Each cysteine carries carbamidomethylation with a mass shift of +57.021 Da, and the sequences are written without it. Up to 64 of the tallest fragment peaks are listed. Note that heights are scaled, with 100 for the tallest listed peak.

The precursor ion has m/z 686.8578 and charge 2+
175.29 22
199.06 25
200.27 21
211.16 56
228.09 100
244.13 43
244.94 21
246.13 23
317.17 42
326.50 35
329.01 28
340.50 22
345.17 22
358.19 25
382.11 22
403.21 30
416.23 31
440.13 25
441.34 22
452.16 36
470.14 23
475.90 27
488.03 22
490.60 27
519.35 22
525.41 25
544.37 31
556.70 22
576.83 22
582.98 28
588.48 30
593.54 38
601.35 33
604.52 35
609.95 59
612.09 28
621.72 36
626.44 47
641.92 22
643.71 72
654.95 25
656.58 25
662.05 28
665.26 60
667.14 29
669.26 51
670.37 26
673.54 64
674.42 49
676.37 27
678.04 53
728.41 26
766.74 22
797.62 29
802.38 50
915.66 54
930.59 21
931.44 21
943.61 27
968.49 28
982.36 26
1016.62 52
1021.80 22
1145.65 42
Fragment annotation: 175.29 y1 +R, 246.13 y2 +A, 317.17 y3 +A, 416.23 y4 +V, 544.37 y5 +Q, 673.54 y6 +E, 802.38 y7 +E, 915.66 y8 +L, 1016.62 y9 +T, 1145.65 y10 +E, 228.09 b2 +LN, 211.16 b2-NH3, 440.13 b4-H2O, 678.04 precursor-H2O^2+
Matches: {"LNETLEEQVAAR": "secure, 99%"}
Calculated monoisotopic mass: 1371.6994 Da
Mass error: +1.2 ppm
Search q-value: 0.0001
Residues whose order the peaks leave open: L1-N2

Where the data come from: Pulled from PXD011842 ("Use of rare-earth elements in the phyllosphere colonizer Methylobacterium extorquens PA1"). The sample comes from Methylorubrum extorquens PA1. Experimental condition: strain: PA1; material: bacterial cells; setting: in planta (Arabidopsis thaliana phyllosphere). Proteins were proteolysed with trypsin. Spectra from Orbitrap Fusion, fragmentation method HCD. Fragment masses are of low resolution, good to about 0.5 m/z.